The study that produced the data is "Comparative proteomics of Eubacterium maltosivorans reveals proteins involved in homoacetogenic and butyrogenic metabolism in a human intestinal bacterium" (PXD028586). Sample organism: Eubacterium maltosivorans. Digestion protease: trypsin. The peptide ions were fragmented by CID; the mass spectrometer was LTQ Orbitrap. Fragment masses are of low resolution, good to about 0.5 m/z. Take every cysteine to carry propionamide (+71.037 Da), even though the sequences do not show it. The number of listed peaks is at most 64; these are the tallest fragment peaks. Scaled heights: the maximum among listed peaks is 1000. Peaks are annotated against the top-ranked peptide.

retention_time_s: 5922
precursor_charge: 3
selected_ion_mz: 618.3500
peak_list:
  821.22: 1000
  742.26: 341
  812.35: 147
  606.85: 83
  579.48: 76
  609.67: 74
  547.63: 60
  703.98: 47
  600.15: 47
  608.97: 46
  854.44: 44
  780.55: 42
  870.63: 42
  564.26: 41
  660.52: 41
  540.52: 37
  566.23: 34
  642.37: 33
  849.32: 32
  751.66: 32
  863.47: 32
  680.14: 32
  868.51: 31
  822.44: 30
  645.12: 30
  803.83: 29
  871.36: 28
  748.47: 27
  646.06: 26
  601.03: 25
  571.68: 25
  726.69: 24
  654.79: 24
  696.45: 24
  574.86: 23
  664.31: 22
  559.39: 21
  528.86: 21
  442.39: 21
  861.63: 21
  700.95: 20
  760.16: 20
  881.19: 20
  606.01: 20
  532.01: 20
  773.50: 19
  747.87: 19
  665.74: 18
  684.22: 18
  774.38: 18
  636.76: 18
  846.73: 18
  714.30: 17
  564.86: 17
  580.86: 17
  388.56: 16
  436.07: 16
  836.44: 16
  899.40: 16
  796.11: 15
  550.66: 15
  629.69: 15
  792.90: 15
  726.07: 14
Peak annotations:
742.26  y12^2
821.22  y14^2 +GT
696.45  b7
642.37  y5-H2O
812.35  y14-H2O^2 or y14-NH3^2
Candidate: LVGTPLDREVIDELRK
Chance of being right: 0.99
Alternatives: -
Formula: C81H141N23O26; Mass error: -7.4 ppm; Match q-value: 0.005; Protein's organism: Eubacterium maltosivorans; Stretches of unproven order: L1-V2, G3-T4, P5-D7, R8-K16